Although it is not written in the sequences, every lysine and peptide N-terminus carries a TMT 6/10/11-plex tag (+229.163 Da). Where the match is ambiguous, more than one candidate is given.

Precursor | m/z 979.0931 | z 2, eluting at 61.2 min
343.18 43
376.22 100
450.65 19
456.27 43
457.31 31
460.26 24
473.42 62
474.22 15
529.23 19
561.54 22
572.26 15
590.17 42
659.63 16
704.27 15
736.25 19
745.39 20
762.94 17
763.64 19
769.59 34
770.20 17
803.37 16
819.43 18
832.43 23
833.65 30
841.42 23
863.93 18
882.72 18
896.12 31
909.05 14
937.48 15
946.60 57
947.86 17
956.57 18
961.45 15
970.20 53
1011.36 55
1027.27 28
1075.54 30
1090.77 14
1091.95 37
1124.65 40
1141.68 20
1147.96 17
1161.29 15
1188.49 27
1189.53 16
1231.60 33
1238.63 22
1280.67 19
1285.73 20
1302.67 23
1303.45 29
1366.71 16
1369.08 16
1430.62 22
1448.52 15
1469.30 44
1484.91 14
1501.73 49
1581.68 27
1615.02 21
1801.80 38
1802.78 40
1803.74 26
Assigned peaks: y1 = 376.22, y3 = 590.17, y5 = 833.65, y6 = 946.60, y7 = 1075.54, y8 = 1188.49, y9 = 1302.67, y10 = 1430.62, y11 = 1501.73, y12 = 1615.02, b1 = 343.18, b2 = 456.27, b5 = 769.59, b6 = 882.72, b7 = 1011.36, b8 = 1124.65, b9 = 1238.63, b12 = 1581.68, y3-H2O = 572.26, y9-NH3 = 1285.73, precursor-H2O 2+ = 970.20, y8 M+1 = 1189.53
Call: LIAQNLELNETIK (0.99)
Modified residues: only the fixed ones
Chemical formula: C82[13C]8H155N19[15N]2O26
Theoretical neutral mass: 1956.1661 Da
Bond coverage: 11 of 12
Protein match: Kinesin-like protein KIF11 (KIF11, P52732)
Taxon: Homo sapiens
Residues whose order the peaks leave open: T11-I12

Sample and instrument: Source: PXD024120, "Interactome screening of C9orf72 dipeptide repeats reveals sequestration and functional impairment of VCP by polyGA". This sample is of Homo sapiens origin. The study maps the proximity interactomes of the five C9orf72 dipeptide repeat proteins (polyGA, polyGR, polyPR, polyPA, polyGP; 125 repeats) fused to BioID2 and overexpressed in HEK293T cells, compared with BioID2 alone. Biotinylated proteins were pulled down with streptavidin and quantified in triplicate by TMT multiplexing, and the polyGA–VCP interaction was followed up. Conditions of this sample: strain: HEK293T; material: cells; extract: streptavidin pull-down of biotinylated proteins; mixed conditions: BioID2 alone, BioID2-polyGP, -polyGA, -polyPA, -polyGR, -polyPR, pools. Digestion was done with trypsin. Fragmentation by CID; spectra measured on Orbitrap Fusion Lumos. Expect fragment mass errors of up to 0.5 m/z.